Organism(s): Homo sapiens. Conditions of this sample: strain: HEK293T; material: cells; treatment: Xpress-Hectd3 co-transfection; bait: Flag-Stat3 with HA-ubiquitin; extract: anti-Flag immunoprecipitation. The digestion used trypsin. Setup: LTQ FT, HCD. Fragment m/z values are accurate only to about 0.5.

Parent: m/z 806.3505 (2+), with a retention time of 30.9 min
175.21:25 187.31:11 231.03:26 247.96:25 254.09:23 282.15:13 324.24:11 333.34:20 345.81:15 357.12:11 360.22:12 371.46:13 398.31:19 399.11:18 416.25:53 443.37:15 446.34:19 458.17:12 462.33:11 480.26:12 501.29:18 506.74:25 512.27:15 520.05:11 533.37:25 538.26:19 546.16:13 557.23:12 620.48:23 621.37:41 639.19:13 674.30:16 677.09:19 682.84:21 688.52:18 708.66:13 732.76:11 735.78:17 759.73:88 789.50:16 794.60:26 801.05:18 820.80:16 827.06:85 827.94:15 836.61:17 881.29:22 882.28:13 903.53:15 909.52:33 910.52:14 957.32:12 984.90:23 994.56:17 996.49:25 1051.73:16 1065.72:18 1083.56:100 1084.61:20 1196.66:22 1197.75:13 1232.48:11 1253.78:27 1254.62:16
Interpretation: DDQGLSSDSSSSLGEK (0.99)
Modified residues: none; Chemical formula: C62H102N18O32; Monoisotopic mass: 1610.6908 Da; Explained intensity: 36%; Bond coverage: 11 of 15; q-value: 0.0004; From protein: Intron Large complex component GCFC2 (GCFC2, P16383); Position in protein: 111-126; Protein's organism: Homo sapiens; Observed mass: 1610.686 Da
Labelled peaks: 231.03 b_2 | 333.34 y_3 | 416.25 b_4 | 446.34 y_4 | 501.29 a_5 | 512.27 b_5-NH3 | 533.37 y_5 | 620.48 y_6 | 794.60 y_8 | 909.52 y_9 | 910.52 y_9 isotope | 996.49 y_10 | 1083.56 y_11 | 1084.61 y_11 isotope | 1196.66 y_12 | 1197.75 y_12 isotope | 1253.78 y_13 | 1254.62 y_13 isotope